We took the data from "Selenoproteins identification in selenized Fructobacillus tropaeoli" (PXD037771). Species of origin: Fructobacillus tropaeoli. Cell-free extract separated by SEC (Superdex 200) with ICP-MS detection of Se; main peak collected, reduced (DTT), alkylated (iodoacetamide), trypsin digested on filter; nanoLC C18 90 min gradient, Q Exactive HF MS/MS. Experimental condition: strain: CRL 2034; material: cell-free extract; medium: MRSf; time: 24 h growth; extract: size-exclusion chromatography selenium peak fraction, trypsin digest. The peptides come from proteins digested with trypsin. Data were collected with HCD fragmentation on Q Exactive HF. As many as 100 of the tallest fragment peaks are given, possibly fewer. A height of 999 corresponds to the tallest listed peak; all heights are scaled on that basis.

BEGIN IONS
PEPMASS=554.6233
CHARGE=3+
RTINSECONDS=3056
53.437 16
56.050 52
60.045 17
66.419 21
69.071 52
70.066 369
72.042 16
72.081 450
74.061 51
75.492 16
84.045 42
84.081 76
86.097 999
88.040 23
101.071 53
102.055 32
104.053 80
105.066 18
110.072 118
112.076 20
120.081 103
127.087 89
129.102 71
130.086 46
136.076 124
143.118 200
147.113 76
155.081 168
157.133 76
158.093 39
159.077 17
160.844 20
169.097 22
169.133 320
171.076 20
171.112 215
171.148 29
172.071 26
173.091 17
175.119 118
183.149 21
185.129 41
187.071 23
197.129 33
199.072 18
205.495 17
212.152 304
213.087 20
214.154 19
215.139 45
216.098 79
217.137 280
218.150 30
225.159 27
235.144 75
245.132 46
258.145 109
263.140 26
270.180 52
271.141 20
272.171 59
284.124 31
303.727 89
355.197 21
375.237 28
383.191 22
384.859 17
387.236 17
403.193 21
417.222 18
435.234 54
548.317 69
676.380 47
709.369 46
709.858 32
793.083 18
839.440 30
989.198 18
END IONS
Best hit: IMGEITEDRLETVR
Chance of being right: 85%
Modifications: none | Molecular formula: C69H120N20O25S | Calculated monoisotopic mass: 1660.8454 Da | Intensity explained: 36% | Backbone bonds with an ion: 4 of 13 | Source protein: GMP synthase [glutamine-hydrolyzing] (guaA, A0ABN9YSB5) | Organism: Fructobacillus tropaeoli | Measured neutral mass: 1660.848 Da | Order not shown by the fragments: I1-M2, G3-D8, R9-E11, T12-V13
Matched peaks: 72.08 is Imm-V, 74.06 is Imm-T, 84.05 is Imm-E-H2O, 86.10 is Imm-L/I, 88.04 is Imm-D, 102.06 is Imm-E, 104.05 is Imm-M, 158.09 is y1-NH3, 175.12 is y1, 217.14 is a2, 245.13 is b2, 375.24 is y3, 387.24 is y6(2+), 709.37 is y12(2+)